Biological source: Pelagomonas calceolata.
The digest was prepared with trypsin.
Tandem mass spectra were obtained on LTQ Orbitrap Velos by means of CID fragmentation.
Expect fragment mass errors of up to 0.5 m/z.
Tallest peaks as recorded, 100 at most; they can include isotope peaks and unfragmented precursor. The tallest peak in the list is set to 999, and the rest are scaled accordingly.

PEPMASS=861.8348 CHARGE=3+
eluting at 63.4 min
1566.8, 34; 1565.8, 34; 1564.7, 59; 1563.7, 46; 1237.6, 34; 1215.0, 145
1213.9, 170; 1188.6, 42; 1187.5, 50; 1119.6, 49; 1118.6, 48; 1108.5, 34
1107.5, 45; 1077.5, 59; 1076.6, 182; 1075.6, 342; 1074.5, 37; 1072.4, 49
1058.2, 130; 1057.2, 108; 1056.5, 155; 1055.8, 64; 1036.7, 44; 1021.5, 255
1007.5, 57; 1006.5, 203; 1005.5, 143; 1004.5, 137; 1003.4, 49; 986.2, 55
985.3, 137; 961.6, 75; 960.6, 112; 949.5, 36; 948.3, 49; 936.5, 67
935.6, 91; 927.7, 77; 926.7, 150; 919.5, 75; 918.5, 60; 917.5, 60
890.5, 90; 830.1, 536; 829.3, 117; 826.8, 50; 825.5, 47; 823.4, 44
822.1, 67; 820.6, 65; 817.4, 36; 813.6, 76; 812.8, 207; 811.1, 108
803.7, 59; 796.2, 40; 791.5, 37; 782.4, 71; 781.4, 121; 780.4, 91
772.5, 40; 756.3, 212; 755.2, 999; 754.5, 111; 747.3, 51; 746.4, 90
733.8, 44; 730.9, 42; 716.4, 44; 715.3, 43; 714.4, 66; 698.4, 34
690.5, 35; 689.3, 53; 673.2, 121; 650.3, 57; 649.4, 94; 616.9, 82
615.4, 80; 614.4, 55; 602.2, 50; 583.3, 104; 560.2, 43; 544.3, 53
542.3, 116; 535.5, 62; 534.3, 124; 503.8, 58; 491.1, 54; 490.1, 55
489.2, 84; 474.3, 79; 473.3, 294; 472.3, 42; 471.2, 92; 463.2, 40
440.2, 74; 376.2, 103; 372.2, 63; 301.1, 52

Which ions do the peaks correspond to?
376.2 y1, 471.2 b3, 473.3 y2, 474.3 y2 13C, 542.3 b4 or y13(3+), 615.4 y4, 673.2 b11(2+), 714.4 y5, 746.4 b6, 747.3 b6 13C, 755.2 y12(2+), 812.8 y13(2+), 829.3 b14(2+), 919.5 y15(2+), 926.7 y7, 927.7 y7 13C, 935.6 b16(2+), 948.3 y16(2+), 960.6 b8, 961.6 b8 13C, 985.3 b17(2+), 1021.5 y17(2+), 1057.2 y18(2+), 1075.6 b9, 1076.6 b9 13C

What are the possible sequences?
#1 (tmt)-AAVAFGVDDLRPTDIVVAAPK(tmt) (prob. 0.99)